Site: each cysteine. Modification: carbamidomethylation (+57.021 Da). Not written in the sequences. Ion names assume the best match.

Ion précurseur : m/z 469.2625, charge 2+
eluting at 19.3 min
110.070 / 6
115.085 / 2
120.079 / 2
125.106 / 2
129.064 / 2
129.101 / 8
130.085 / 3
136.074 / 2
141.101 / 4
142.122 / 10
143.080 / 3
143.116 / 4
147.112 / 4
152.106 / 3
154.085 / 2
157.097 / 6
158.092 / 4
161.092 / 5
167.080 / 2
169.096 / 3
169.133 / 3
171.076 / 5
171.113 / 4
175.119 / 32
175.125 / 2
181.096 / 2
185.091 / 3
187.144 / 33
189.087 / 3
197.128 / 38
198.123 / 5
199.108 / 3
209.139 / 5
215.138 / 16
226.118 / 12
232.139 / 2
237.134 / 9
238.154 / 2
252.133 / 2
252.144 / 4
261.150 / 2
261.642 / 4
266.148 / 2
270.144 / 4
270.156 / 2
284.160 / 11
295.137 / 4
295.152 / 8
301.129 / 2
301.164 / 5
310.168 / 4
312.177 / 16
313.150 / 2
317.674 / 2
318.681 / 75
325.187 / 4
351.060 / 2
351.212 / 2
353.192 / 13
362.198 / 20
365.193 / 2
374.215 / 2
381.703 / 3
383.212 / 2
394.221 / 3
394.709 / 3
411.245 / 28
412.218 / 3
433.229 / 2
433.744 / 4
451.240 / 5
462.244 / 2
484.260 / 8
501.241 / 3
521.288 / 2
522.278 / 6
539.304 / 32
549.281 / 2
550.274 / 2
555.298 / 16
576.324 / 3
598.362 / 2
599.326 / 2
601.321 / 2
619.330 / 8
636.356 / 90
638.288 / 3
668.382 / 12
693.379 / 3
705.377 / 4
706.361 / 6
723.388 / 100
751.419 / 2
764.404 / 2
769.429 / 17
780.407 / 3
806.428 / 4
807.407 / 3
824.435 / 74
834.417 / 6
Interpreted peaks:
y1: 175.119
y2: 312.177
y3: 411.245
y4: 539.304
y4(2+): 270.156
y5: 636.356
y5(2+): 318.681
y6: 723.388
y6(2+): 362.198
y7: 824.435
b2: 215.138
y1-17: 158.092
y2-17: 295.152
y3-17: 394.221
y4-17: 522.278
y4-17(2+): 261.642
y5-17: 619.330
y5-17(2+): 310.168
y6-18: 705.377
y6-17: 706.361
y6-18(2+): 353.192
y7-18: 806.428
y7-17: 807.407
b2-18: 197.128
b3-18: 284.160
a2: 187.144
internal SP-28: 157.097
internal TS-28: 161.092
internal SP-18: 167.080
internal TS-18: 171.076
internal SP: 185.091
internal TS: 189.087
internal PQ-28: 198.123
internal VH-28: 209.139
internal PQ: 226.118
internal VH: 237.134
internal SPQ-18: 295.137
internal SPQ: 313.150
internal PQV: 325.187
internal QVH: 365.193
internal SPQV: 412.218
internal PQVH: 462.244
Imm-H: 110.070
Putative peptide: ITSPQVHR
Match confidence: 90%
Formula: C40H68N14O12
Explained intensity: 77%
Bonds covered: 7 of 7
From protein: Podocan (PODN, Q7Z5L7)
Residues the ladder does not order: none

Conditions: The sample was obtained from Homo sapiens. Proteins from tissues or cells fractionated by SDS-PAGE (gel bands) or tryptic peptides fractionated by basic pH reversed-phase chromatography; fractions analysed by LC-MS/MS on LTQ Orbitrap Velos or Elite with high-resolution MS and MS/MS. Sample conditions: clinical group: histologically normal; time: adult; material: ovary; extract: basic reversed-phase peptide fractionation; method: basic reversed-phase fractionation, LTQ Orbitrap Elite; fraction: 23. Enzyme: trypsin. The fragments were produced by HCD.